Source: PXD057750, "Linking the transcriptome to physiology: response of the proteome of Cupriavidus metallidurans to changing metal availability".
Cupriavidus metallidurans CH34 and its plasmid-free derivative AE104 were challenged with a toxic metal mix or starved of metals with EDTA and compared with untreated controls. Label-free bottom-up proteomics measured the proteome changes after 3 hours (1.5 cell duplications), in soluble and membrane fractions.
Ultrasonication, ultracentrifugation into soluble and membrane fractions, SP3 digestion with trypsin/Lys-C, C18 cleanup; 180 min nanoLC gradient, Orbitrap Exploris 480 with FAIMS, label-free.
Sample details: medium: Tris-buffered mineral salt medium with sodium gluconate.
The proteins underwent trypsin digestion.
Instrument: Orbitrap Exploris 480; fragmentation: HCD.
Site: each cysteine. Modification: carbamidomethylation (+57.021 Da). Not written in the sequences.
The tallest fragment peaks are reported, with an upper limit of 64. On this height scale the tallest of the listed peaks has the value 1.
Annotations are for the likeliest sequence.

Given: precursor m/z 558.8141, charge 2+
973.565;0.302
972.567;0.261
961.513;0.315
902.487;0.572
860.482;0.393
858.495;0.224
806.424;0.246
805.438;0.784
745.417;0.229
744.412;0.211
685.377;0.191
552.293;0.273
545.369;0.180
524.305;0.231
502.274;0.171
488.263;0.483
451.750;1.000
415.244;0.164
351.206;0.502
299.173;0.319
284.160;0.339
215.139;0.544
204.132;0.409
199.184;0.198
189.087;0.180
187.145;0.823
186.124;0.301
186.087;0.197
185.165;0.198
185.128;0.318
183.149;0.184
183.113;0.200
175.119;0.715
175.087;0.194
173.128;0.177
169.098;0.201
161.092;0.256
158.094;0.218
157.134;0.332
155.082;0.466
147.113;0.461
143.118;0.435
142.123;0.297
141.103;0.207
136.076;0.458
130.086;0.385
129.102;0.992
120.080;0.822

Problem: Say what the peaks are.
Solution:
| m/z | ion |
|---|---|
| 451.750 | y8^2 |
| 129.102 | y1-H2O |
| 187.145 | a2 |
| 120.080 | immonium F |
| 805.438 | y7 |
| 902.487 | y8 |
| 215.139 | b2 |
| 351.206 | y3 |
| 488.263 | y4 |
| 147.113 | y1 |
| 204.132 | y2 |
| 130.086 | y1-NH3 |
| 186.124 | y2-H2O |
| 552.293 | internal PGFLH |
| 502.274 | y9^2 |

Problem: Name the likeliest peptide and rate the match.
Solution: LTPGFLHFGK [99%]

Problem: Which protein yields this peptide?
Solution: 4-hydroxy-4-methyl-2-oxoglutarate aldolase (rraA, Q1LNL1), residues 28 to 37.

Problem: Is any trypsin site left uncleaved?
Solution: Missed cleavages: none.